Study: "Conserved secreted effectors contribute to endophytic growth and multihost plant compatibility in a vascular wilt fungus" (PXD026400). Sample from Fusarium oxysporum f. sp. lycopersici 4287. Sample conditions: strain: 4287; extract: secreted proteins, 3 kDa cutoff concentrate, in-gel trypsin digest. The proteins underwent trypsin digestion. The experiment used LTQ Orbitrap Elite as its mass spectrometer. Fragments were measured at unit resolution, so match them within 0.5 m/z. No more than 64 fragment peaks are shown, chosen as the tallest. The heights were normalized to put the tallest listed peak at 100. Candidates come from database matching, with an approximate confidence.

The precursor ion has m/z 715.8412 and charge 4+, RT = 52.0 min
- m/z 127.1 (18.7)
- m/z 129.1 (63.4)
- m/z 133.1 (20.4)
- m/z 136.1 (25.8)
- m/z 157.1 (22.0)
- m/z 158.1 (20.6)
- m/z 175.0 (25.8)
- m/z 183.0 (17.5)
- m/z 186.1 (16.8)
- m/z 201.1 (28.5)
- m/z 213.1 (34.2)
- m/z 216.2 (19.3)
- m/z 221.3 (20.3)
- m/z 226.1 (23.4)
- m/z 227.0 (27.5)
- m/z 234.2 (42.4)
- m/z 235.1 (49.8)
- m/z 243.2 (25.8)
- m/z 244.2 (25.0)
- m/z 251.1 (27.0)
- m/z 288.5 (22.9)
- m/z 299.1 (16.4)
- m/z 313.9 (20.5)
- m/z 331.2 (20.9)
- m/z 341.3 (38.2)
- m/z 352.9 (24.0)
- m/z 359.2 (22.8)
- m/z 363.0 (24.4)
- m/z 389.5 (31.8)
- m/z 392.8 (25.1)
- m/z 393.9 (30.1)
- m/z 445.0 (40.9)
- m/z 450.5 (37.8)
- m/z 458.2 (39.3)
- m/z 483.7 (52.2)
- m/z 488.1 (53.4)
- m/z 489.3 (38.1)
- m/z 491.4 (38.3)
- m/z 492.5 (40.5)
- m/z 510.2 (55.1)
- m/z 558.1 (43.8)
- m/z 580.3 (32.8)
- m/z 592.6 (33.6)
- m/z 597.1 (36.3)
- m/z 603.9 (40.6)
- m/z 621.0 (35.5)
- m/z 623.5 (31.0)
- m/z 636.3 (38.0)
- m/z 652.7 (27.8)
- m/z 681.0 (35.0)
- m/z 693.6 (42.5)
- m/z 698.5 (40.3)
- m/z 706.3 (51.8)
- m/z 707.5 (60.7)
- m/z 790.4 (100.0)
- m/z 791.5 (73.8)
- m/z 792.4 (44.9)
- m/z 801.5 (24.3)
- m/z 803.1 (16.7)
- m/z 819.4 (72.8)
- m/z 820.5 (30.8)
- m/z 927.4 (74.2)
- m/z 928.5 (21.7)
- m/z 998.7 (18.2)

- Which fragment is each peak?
  636.3 y5+
790.4 y7+ +PG
927.4 y8+ +H
235.1 b2+ +HP
706.3 b6+
819.4 b7+ +I
157.1 y1-H2O+
331.2 b3-H2O+
801.5 b7-H2O+
175.0 y1+ or b3++
820.5 b7+ 13C
928.5 y8+ 13C

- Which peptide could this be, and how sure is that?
  HPNEDLILADC[+57.0215]GIGDNKAHPGWSTSR
Assignment confidence: 99%

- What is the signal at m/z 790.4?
  The peak at m/z 790.4 comes from y7+, that is, the last 7 residues (PGWSTSR), charge 1+.